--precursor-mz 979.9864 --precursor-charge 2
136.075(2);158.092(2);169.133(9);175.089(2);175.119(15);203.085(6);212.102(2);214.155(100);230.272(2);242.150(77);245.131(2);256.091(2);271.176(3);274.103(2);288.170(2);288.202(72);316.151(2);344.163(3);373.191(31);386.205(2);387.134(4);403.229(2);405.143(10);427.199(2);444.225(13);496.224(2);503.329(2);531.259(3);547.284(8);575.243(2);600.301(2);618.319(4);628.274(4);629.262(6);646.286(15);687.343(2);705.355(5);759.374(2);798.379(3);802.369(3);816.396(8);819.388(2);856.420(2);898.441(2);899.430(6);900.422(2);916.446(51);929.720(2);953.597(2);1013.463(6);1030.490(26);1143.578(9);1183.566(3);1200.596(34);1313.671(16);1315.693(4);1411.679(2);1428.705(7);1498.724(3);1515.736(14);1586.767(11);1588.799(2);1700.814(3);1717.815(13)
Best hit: (+57.02)-AIMASDLGLNPNSAGSDIR, probability 0.70
Labelled peaks: 158.092 y1-NH3, 175.089 internal MA-CO, 175.119 y1, 203.085 internal MA, 212.102 internal NP, 214.155 a2, 242.150 b2, 245.131 internal IM, 256.091 internal ASD-H2O, 271.176 y2-NH3, 274.103 internal ASD, 288.202 y2, 316.151 internal SDL, 373.191 b3, 386.205 y3-NH3, 403.229 y3, 405.143 internal MASD, 444.225 b4, 531.259 b5, 547.284 y5, 618.319 y6, 628.274 b6-H2O, 646.286 b6, 687.343 y7-H2O, 705.355 y7, 759.374 b7, 798.379 b8-H2O, 802.369 y8-NH3, 816.396 b8, 819.388 y8, 898.441 y9-H2O, 916.446 y9, 1013.463 y10-NH3, 1030.490 y10, 1143.578 y11, 1183.566 y12-NH3, 1200.596 y12, 1313.671 y13, 1411.679 y14-NH3, 1428.705 y14, 1498.724 y15-NH3, 1515.736 y15, 1586.767 y16, 1717.815 y17

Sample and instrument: Material from Escherichia coli was analysed. Protease for the digest: trypsin. Which instrument and fragmentation? Q Exactive and HCD.